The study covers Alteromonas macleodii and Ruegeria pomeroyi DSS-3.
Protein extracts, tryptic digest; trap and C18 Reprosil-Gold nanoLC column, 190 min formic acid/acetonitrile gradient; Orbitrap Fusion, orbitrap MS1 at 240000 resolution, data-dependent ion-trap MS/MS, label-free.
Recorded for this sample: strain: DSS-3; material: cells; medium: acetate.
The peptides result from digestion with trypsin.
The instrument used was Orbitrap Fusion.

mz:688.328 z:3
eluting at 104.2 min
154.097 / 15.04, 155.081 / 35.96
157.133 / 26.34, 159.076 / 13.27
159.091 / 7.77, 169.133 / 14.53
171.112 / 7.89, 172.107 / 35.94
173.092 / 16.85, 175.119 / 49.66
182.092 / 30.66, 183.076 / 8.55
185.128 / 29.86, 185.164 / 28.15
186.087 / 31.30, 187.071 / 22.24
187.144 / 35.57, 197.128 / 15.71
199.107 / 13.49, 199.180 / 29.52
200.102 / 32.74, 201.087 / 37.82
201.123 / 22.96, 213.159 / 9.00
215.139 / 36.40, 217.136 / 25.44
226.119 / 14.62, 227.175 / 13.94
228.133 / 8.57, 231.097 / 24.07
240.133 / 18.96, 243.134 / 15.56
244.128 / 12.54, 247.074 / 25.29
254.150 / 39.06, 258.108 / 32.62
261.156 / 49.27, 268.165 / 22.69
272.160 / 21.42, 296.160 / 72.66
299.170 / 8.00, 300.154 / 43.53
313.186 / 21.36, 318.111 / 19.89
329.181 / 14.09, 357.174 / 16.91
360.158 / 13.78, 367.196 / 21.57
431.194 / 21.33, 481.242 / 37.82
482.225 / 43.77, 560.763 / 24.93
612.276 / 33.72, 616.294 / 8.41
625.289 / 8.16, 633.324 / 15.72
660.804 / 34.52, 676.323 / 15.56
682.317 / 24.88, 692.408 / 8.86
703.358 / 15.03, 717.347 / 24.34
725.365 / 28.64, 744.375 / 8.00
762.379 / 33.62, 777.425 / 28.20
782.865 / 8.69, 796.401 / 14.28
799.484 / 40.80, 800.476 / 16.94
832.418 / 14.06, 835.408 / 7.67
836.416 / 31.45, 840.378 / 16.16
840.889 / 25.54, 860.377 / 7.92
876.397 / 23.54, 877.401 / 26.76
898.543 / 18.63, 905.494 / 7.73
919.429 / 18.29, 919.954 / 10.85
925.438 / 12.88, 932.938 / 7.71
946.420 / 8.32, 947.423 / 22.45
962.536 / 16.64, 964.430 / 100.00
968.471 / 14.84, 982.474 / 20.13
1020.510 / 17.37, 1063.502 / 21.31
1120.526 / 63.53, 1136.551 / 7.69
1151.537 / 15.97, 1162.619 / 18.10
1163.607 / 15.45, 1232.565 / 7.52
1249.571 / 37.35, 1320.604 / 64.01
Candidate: QALADMIAEGVSDETRDNK
Conf.: very strong, 99%
Mods: none
Formula: C83H139N25O34S
Monoisotopic mass: 2061.9637 Da
Explained intensity: 59%
Bond coverage: 14 of 18
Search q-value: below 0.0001
Taxon: Ruegeria pomeroyi
Assigned peaks:
| m/z | ion |
|---|---|
| 157.133 | internal AL-28 |
| 159.076 | internal AD-28 |
| 172.107 | a2 |
| 173.092 | internal AE-28 |
| 182.092 | b2-18 |
| 183.076 | b2-17 |
| 185.128 | internal AL |
| 187.071 | internal AD |
| 200.102 | b2 |
| 201.087 | internal AE |
| 231.097 | internal ET |
| 244.128 | y2-17 |
| 247.074 | internal DM |
| 258.108 | internal AEG |
| 261.156 | y2 |
| 296.160 | b3-17 |
| 300.154 | internal LAD |
| 313.186 | b3 |
| 318.111 | internal ADM |
| 357.174 | internal AEGV |
| 360.158 | internal DMI |
| 367.196 | b4-17 |
| 431.194 | internal LADM |
| 481.242 | b5-18 |
| 482.225 | b5-17 |
| 560.763 | y10(2+) |
| 612.276 | b6-18 |
| 616.294 | y5-17 |
| 625.289 | y11(2+) |
| 633.324 | y5 |
| 660.804 | y12(2+) |
| 682.317 | precursor-18(3+) |
| 717.347 | y13(2+) |
| 725.365 | b7-18 |
| 744.375 | y6-18 |
| 762.379 | y6 |
| 782.865 | y14(2+) |
| 796.401 | b8-18 |
| 835.408 | b16-18(2+) |
| 840.378 | y15(2+) |
| 860.377 | y7-17 |
| 877.401 | y7 |
| 925.438 | b9-18 |
| 946.420 | y8-18 |
| 947.423 | y8-17 |
| 964.430 | y8 |
| 982.474 | b10-18 |
| 1063.502 | y9 |
| 1120.526 | y10 |
| 1249.571 | y11 |
| 1320.604 | y12 |